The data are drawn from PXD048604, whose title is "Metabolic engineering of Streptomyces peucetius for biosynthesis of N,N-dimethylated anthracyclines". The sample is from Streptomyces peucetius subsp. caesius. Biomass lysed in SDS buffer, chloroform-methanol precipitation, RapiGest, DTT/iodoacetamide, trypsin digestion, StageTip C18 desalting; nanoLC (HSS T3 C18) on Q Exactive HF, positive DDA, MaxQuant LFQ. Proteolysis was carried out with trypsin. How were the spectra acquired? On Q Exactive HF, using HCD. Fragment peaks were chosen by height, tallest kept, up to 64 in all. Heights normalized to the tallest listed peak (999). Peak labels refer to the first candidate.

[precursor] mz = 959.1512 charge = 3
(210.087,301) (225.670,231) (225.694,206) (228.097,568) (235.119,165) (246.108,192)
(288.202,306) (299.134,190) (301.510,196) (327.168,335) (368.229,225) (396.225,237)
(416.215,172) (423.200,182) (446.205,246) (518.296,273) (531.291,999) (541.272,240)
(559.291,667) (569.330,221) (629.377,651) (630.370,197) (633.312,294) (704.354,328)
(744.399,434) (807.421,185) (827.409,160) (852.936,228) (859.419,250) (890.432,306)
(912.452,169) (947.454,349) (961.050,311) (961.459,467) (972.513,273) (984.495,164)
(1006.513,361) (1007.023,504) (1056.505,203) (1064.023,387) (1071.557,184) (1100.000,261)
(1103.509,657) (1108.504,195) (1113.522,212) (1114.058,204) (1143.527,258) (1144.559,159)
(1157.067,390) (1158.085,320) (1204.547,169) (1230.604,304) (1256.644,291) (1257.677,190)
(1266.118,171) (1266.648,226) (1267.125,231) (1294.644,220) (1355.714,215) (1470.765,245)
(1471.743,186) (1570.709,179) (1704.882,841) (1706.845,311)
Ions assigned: 629.377 y(6); 744.399 y(7); 859.419 y(8); 972.513 y(9); 1256.644 y(12); 1355.714 y(13); 1470.765 y(14); 1704.882 y(16); 852.936 y(16)^2+; 1006.513 y(19)^2+; 1064.023 y(20)^2+; 1157.067 y(22)^2+; 1230.604 y(23)^2+; 246.108 b(3); 416.215 b(5); 1266.118 b(25)^2+; 912.452 y(17)-H2O^2+; 228.097 b(3)-H2O; 327.168 b(4)-H2O; 423.200 internal-DGIH; 1007.023 y(19)^2+ 13C
Call: GSTVAFSVDGIHPHDVGQVLDDQGVAVR, probability 0.99
Mods: none
Monoisotopic mass: 2874.4260 Da
Intensity explained: 38%
Bond coverage: 14 of 27
Order not fixed by the main ion series: G1-T3, V4-A5, S7-V8, G10-H12, P13-H14, G17-V19, Q23-V25, A26-R28